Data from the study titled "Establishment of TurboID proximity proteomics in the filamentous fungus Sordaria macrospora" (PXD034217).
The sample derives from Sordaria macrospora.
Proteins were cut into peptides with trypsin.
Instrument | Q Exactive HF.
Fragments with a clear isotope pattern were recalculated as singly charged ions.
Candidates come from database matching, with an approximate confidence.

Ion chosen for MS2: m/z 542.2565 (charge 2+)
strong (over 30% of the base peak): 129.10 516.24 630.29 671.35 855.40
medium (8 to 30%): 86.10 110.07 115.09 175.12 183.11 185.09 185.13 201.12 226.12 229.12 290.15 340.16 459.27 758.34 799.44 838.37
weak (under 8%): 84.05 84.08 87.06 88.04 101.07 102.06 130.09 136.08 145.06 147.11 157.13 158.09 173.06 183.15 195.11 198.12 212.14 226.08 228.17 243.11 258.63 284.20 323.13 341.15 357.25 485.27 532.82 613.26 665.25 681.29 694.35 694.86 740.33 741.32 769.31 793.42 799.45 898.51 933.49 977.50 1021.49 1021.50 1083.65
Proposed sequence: LDPQNPEDR
Confidence: very strong
Chemical formula: C44H70N14O18
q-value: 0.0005
Protein match: Uncharacterized protein (SMACR_02671, A0A8S9A356)
Organism: Sordaria macrospora
Neutral mass: 1082.498 Da
Stretches of unproven order: L1-D2, P6-E7
Fragment annotation:
175.12  y1
290.15  y2
516.24  y4
258.63  y4++
630.29  y5
758.34  y6
855.40  y7
229.12  b2
158.09  y1-NH3
613.26  y5-NH3
740.33  y6-H2O
741.32  y6-NH3
838.37  y7-NH3
201.12  a2
198.12  int(PQ-CO)
226.12  int(PQ)
243.11  int(QN)
340.16  int(PQN)
681.29  int(PQNPED)
84.05  immonium E-H2O
86.10  immonium L/I
87.06  immonium N
88.04  immonium D
101.07  immonium Q
102.06  immonium E